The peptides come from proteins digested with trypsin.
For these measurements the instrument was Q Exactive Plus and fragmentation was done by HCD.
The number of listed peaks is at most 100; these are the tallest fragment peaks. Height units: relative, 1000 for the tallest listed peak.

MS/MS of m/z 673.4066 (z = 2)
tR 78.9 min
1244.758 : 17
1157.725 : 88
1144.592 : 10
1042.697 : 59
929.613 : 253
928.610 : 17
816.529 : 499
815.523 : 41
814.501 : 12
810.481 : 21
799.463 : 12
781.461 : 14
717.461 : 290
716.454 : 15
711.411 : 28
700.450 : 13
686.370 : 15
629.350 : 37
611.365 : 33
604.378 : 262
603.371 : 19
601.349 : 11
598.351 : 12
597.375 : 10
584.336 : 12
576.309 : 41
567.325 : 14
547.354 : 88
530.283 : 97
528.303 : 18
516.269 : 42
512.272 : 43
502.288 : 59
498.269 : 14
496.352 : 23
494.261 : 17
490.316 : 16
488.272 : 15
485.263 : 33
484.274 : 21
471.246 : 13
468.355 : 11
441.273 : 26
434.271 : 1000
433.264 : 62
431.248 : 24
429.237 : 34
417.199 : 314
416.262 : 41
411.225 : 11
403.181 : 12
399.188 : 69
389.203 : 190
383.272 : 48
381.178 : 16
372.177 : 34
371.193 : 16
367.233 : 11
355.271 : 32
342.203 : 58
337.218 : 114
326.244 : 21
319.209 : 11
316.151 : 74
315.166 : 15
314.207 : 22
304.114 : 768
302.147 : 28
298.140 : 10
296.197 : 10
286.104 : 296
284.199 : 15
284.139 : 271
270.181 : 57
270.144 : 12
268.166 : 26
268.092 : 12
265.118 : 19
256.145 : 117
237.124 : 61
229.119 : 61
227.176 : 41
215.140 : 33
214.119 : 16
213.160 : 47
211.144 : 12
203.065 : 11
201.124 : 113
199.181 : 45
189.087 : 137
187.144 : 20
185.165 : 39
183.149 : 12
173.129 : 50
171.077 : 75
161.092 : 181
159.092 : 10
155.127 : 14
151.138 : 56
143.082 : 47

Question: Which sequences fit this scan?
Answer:
- TSDLIVLGLPWK[Label:2H(4)] (0.99)

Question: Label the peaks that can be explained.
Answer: 151.138 (y1), 159.092 (immonium W), 161.092 (a2), 171.077 (b2-H2O), 183.149 (int LP-CO), 185.165 (int IV-CO), 189.087 (b2), 199.181 (int LI-CO), 201.124 (int DL-CO), 203.065 (int SD), 211.144 (int LP), 213.160 (int IV), 227.176 (int LI), 229.119 (int DL), 256.145 (int PW-CO), 268.166 (int GLP), 270.181 (int VLG), 284.139 (int PW), 284.199 (int LGL), 286.104 (b3-H2O), 298.140 (int SDL-H2O), 304.114 (b3), 316.151 (int SDL), 319.209 (y2-H2O), 326.244 (int LIV), 337.218 (y2), 342.203 (int DLI), 389.203 (a4), 399.188 (b4-H2O), 416.262 (y3-H2O), 417.199 (b4), 429.237 (int SDLI), 434.271 (y3), 441.273 (int DLIV), 502.288 (a5), 512.272 (b5-H2O), 530.283 (b5), 547.354 (y4), 604.378 (y5), 629.350 (b6), 717.461 (y6), 799.463 (b8), 816.529 (y7), 929.613 (y8), 1042.697 (y9), 1157.725 (y10), 1244.758 (y11)

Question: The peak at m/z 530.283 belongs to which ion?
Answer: It is b5 at m/z 530.283: the first 5 residues (TSDLI), charge 1+.